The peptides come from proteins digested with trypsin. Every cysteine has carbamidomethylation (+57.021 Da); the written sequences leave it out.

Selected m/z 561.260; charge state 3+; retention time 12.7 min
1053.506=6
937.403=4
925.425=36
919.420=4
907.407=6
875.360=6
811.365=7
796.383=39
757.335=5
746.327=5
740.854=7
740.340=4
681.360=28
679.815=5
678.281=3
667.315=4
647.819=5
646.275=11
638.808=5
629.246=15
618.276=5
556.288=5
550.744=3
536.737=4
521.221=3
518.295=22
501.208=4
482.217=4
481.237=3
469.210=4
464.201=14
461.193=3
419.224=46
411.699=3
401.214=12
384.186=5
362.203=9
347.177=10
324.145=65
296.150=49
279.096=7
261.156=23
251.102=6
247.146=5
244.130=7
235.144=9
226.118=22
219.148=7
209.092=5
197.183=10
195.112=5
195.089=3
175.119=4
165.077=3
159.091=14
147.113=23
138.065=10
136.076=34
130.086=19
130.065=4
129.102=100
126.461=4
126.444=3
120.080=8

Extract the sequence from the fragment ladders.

The precursor sits at m/z 561.260 with charge 3+, so the neutral mass is 1680.758 Da.

From the C-terminus, the y series, with water plus one proton (19.018) as its origin:
y1 147.113: +128.095 = K
y2 261.156: +114.043 = N
y3 362.203: +101.047 = T
y4 419.224: +57.021 = G
y5 518.295: +99.071 = V
y6 681.360: +163.065 = Y
y7 796.383: +115.023 = D
y8 925.425: +129.042 = E
y9 1053.506: +128.081 = K
Subtracting the last y ion from MH+: 628.26 = residues not identified by this step

b series (read from the N-terminus; start 1.007, a proton):
b2 324.145: +323.138 = a gap (could be H + W, in either order)
b4 482.217: +158.072 = a gap (could be A + S, or G + T, in either order)
b5 629.246: +147.029 = M(+15.99)
b6 757.335: +128.089 = K

Combined: [323.138][158.072]M(+15.99)KEDYVGTNK. These steps give only the mass of each gap.

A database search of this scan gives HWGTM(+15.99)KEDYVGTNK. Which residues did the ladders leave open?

The gap of 323.138 is HW, calculated 323.138.
The gap of 158.072 is GT, calculated 158.069.
Whole peptide: calculated 1680.757 Da, measured 1680.758.

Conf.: 0.99
Peaks accounted for:
y(1)-H2O+	129.102
b(2)+	324.145
a(2)+	296.150
y(4)+	419.224
y(7)+	796.383
y(8)+	925.425
Imm-Y	136.076
y(6)+	681.360
y(1)+	147.113
y(2)+	261.156
y(5)+	518.295
y(1)-NH3+	130.086
b(5)+	629.246
b(4)-H2O+	464.201
Imm-W	159.091
y(4)-H2O+	401.214
y(3)+	362.203
y(2)-NH3+	244.130
internal DY	279.096
y(8)-H2O+	907.407
y(9)+	1053.506
internal DY-CO	251.102
y(12)-CH4SO++	647.819
y(12)++	679.815
b(6)+	757.335
b(8)++	501.208
b(4)+	482.217